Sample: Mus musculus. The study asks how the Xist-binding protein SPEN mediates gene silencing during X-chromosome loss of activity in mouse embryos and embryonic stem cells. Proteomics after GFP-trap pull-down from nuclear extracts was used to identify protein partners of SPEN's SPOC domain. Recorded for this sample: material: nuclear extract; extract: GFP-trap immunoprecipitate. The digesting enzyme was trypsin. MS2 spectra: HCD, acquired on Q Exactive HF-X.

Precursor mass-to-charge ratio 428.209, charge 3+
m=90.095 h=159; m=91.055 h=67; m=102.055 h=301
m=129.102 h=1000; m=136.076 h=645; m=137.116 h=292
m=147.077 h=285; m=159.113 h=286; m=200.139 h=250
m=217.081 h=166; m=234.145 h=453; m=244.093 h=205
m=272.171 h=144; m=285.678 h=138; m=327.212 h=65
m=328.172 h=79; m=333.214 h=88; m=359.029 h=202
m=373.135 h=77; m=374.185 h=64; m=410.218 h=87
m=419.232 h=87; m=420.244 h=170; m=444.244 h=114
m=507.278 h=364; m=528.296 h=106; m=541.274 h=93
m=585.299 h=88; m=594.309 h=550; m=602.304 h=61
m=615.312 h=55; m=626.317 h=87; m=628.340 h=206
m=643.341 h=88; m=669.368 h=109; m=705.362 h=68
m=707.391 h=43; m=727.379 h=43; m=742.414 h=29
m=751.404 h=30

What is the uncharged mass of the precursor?
1281.605 Da, found by subtracting 1.00728 from the m/z and multiplying the difference by 3.

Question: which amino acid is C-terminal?
Lysine, i.e. K.

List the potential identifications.
SSSEANISSSVSK
Confidence in the match: 99%
Next best: none close

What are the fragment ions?
* 234.145 = y2
* 333.214 = y3
* 420.244 = y4
* 507.278 = y5
* 594.309 = y6
* 707.391 = y7
* 129.102 = y1-H2O
* 244.093 = b3-H2O
* 373.135 = b4-H2O
* 147.077 = a2
* 102.055 = immonium E

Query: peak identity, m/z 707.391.
The peak at m/z 707.391 is y7: the last 7 residues (ISSSVSK), charge 1+.

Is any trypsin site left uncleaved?
No site was missed.

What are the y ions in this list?
y2, y3, y4, y5, y6 and y7.

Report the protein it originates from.
CDKN2A-interacting protein (Cdkn2aip, Q8BI72), residues 317 to 329.